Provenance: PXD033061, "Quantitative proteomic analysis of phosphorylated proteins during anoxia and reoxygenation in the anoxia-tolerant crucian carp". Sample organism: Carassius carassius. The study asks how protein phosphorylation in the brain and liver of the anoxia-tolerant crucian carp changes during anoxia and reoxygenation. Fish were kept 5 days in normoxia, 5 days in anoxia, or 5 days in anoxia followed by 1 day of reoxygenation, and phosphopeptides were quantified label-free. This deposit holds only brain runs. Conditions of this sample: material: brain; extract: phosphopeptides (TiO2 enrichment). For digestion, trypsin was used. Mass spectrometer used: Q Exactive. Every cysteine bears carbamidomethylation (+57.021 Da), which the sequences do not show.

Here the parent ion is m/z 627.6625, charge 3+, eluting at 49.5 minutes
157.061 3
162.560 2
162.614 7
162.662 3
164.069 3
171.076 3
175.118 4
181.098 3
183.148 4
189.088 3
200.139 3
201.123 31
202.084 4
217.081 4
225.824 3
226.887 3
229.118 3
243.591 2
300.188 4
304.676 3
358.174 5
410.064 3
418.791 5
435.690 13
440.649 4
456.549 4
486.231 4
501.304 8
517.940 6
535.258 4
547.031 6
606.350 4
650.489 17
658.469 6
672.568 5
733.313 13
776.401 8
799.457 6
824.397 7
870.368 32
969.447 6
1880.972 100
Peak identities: 189.09 = a2, 217.08 = b2, 435.69 = y7++, 517.94 = y13+++, 733.31 = y6, 776.40 = y13++, 799.46 = b7, 870.37 = y7, 969.45 = y8, 1880.97 = precursor
Peptide matches:
1. DTIKEVLLVHNNDQDK - 90%
Modifications: none
Chemical formula: C80H133N23O29
Calculated monoisotopic mass: 1879.9640 Da
Precursor mass error: +0.9 ppm
Explained intensity: 53%
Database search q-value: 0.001
Precursor neutral mass: 1879.966 Da
Residues whose order the peaks leave open: D1-T2, K4-L7, N11-K16